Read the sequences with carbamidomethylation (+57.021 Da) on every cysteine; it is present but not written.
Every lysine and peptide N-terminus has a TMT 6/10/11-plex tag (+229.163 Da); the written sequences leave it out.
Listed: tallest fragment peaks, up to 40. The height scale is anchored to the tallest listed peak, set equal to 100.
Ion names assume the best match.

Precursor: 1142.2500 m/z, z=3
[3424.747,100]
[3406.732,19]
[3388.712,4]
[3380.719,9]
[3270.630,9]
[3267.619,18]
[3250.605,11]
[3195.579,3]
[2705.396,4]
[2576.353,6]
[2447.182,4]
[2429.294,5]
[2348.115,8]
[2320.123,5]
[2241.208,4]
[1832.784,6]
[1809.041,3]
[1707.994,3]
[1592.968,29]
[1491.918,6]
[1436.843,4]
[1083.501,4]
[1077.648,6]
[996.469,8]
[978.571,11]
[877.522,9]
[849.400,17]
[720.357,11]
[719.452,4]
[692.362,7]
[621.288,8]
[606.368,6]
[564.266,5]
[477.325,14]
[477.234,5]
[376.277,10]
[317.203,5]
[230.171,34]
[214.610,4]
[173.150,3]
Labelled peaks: 230.171 (tag ion) | 317.203 (b1) | 376.277 (y1) | 477.234 (b2) | 477.325 (y2) | 564.266 (b3) | 606.368 (y3) | 621.288 (b4) | 692.362 (a5) | 719.452 (y4) | 720.357 (b5) | 849.400 (b6) | 877.522 (y6) | 978.571 (y7) | 996.469 (b7) | 1077.648 (y8) | 1083.501 (b8) | 1491.918 (y10) | 1592.968 (y11) | 1707.994 (y12) | 1809.041 (y13) | 1832.784 (b16) | 2241.208 (y18) | 2320.123 (a19) | 2348.115 (b19) | 2429.294 (y20) | 2447.182 (b20) | 2576.353 (y21) | 2705.396 (y22) | 3424.747 (prec)
Sequences that fit: {"SCSGVEFSTSGSSNTDTGKVTGTLETK": "high, 99%"}
Modifications: only the fixed ones
Calculated monoisotopic mass: 3423.7284 Da
Intensity explained: 80%
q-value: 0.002
Precursor neutral mass: 3423.728 Da

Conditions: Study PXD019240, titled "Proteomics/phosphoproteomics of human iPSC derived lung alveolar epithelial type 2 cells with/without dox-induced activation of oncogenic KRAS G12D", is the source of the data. Sample: Homo sapiens. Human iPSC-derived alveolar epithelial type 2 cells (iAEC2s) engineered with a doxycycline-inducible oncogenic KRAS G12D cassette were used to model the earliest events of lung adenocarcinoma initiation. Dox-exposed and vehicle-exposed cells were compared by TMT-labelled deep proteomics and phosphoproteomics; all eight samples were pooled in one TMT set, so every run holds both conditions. Enzymatic digestion was performed using trypsin. Instrument of acquisition: Q Exactive HF-X. The peak lists were processed by MaxQuant, which moves fragments of known charge to their 1+ m/z.